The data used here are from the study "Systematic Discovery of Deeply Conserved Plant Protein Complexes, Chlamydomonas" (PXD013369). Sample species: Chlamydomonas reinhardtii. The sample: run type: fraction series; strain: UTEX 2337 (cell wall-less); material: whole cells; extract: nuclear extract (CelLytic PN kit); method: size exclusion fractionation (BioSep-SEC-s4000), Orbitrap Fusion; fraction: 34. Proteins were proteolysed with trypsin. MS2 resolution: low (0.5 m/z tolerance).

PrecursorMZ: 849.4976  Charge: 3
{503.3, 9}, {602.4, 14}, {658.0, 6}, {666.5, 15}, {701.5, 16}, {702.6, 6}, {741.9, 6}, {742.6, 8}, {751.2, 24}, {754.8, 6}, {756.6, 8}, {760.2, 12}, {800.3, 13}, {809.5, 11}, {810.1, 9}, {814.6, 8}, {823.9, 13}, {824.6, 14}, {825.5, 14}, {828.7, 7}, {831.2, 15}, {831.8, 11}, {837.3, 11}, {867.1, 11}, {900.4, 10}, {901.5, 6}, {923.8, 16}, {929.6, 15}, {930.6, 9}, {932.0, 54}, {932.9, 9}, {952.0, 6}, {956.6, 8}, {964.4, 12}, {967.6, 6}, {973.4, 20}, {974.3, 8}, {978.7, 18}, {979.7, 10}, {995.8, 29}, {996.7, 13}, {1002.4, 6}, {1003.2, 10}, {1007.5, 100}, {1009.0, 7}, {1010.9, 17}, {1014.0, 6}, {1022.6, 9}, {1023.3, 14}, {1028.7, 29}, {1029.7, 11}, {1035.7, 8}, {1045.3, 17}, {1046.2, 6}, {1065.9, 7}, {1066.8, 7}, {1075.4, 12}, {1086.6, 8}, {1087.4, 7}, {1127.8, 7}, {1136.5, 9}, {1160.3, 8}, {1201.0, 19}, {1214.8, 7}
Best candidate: LNGIALRVPTPTVSVVDLVVQVEK
Probability: 0.99
Modified residues: none; Error: -5.2 ppm; Bond coverage: 14 of 23; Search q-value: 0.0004; Source protein: Glyceraldehyde-3-phosphate dehydrogenase A, chloroplastic (GAPA, P50362); Location: 265-288; Taxon: Chlamydomonas reinhardtii; Measured neutral mass: 2545.471 Da; Order not fixed by the main ion series: L1-N2, G3-I4, A5-T10, P11-V13
Marked peaks: y4 at 503.3, y5 at 602.4, y6 at 701.5, y6+i at 702.6, b15-H2O^2 at 751.2, y14^2 at 756.6, b15^2 at 760.2, y7 at 814.6, b17^2 at 867.1, b18^2 at 923.8, y8 at 929.6, y8+i at 930.6, b19^2 at 973.4, b20^2 at 1022.6, y9 at 1028.7, y9+i at 1029.7, b10 at 1035.7, y20^2 at 1075.4, b21^2 at 1086.6, y10 at 1127.8, b22^2 at 1136.5, y22^2 at 1160.3, b23^2 at 1201.0, y11 at 1214.8